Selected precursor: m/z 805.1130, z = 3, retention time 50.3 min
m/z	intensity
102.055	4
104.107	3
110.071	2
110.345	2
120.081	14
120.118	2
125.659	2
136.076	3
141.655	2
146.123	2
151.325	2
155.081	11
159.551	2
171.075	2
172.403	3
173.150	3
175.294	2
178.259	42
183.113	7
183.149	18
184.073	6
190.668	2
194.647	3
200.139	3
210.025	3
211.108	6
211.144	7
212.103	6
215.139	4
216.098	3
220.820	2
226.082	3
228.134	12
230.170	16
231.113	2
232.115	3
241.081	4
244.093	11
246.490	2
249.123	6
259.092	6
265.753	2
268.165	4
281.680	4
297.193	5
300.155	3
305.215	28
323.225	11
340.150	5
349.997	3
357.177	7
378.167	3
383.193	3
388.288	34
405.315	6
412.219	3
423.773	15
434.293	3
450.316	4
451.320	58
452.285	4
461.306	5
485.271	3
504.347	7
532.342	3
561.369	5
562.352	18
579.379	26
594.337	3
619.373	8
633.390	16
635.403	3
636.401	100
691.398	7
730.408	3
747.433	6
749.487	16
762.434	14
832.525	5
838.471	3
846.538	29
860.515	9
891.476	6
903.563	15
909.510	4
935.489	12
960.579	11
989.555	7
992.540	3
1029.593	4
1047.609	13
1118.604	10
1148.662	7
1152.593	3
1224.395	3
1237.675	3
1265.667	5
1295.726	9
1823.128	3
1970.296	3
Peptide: LNEAK(+304.21)EEFTSGGPLGQK(+304.21) (confidence 99%)
Mods: a TMTpro tag on K5 and a TMTpro tag on K17
Calculated mass: 2412.3146 Da
Mass error: +1.1 ppm
Matched intensity: 70%
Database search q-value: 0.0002
Protein: Platelet-activating factor acetylhydrolase IB subunit beta (Pafah1b1, P63005)
Observed mass: 2412.317 Da
Explained peaks: 636.401 y3; 451.320 y1; 846.538 y5; 305.215 intact tag; 579.379 y2; 183.149 int PL-CO; 562.352 y2-NH3; 633.390 int EAK(+304.21); 749.487 y4; 903.563 y6; 423.773 y5^2; 120.081 immonium F; 762.434 int EAK(+304.21)E; 1047.609 y8; 228.134 b2; 960.579 y7; 155.081 int GP; 244.093 int NE; 1118.604 b7; 860.515 b5; 1295.726 y10; 619.373 y3-NH3; 357.177 b3; 989.555 b6; 504.347 int AK(+304.21); 211.144 int PL; 691.398 int K(+304.21)EE; 1148.662 y9; 212.103 int GGP; 249.123 int FT; 747.433 int NEAK(+304.21); 211.108 b2-NH3; 259.092 int EE; 340.150 b3-NH3; 832.525 a5; 1265.667 b8; 561.369 y2-H2O; 281.680 y2-NH3^2; 1029.593 y8-H2O; 102.055 immonium E; 268.165 int GPL; 241.081 int EE-H2O; 452.285 y6^2; 200.139 a2; 226.082 int NE-H2O; 1237.675 a8; 378.167 int EFT; 434.293 y1-NH3; 216.098 int NE-CO; 231.113 int FT-H2O

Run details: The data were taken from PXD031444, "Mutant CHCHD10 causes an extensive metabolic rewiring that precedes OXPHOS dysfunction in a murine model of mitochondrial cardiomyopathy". The sample was obtained from Mus musculus. Conditions of this sample: material: heart. The enzyme used for digestion was trypsin. Spectra from Orbitrap Fusion Lumos, fragmentation method HCD.